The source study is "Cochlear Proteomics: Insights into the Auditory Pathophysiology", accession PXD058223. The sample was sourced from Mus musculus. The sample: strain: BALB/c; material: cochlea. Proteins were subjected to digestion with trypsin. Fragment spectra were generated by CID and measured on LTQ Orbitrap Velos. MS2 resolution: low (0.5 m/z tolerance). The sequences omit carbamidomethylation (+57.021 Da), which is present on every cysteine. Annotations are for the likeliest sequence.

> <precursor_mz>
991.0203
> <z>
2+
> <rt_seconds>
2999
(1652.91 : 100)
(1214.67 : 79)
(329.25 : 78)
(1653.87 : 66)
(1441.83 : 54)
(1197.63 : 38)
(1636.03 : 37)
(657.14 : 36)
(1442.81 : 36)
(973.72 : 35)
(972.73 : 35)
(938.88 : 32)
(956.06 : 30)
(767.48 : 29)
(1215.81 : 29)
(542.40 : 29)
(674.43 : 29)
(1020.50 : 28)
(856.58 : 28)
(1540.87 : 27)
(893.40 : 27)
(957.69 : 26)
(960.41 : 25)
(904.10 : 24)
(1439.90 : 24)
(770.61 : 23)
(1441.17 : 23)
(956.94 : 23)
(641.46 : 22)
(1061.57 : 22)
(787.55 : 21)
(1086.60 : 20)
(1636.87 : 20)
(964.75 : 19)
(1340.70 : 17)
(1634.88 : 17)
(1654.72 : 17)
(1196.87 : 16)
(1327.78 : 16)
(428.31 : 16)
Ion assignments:
329.25,y3+
428.31,y4+
542.40,y5+
641.46,y6+
767.48,b7+
856.58,y8+
957.69,y9+
1086.60,y10+
1197.63,y11-NH3+
1214.67,y11+
1215.81,y11+ iso1
1327.78,y12+
1340.70,b12+
1439.90,b13+
1441.83,y13+
1442.81,y13+ iso1
1540.87,y14+
1634.88,b15-H2O+
1652.91,b15+
Sequences that fit:
1. TPEIVNIQETTNVNVPGR (high)
Modified residues: none
Elemental formula: C84H141N25O30
Error: -0.8 ppm
Bond coverage: 11 of 17
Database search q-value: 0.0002
Order not shown by the fragments: T1-I4, T11-N12, P16-R18